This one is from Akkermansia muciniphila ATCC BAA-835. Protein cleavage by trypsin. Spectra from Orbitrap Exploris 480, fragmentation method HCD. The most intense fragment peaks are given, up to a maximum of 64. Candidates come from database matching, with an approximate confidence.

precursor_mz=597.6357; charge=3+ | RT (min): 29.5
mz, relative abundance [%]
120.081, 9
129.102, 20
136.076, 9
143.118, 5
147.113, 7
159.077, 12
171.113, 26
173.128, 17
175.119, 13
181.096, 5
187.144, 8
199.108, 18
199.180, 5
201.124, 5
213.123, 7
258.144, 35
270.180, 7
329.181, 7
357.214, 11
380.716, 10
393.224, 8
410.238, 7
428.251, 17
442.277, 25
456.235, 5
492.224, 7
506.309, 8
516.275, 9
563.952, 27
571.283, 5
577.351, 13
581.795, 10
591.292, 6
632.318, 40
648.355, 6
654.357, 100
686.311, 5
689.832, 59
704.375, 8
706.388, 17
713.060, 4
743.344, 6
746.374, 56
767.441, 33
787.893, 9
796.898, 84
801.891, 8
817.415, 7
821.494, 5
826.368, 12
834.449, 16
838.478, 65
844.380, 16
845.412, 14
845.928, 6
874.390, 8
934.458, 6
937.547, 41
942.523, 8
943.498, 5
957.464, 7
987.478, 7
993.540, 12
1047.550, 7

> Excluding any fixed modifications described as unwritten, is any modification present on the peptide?
The answer is no.

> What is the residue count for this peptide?
Residues: 16.

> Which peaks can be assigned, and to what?
796.898 → y14^2
689.832 → y12^2
746.374 → y13^2
632.318 → y11^2
563.952 → y15^3
171.113 → a2
199.108 → b2
175.119 → y1
581.795 → y10^2
380.716 → y6^2
516.275 → y9^2
787.893 → y14-H2O^2
181.096 → b2-H2O

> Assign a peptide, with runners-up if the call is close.
TPTLDTMAAEGMQLRR
Confidence: very high, 99%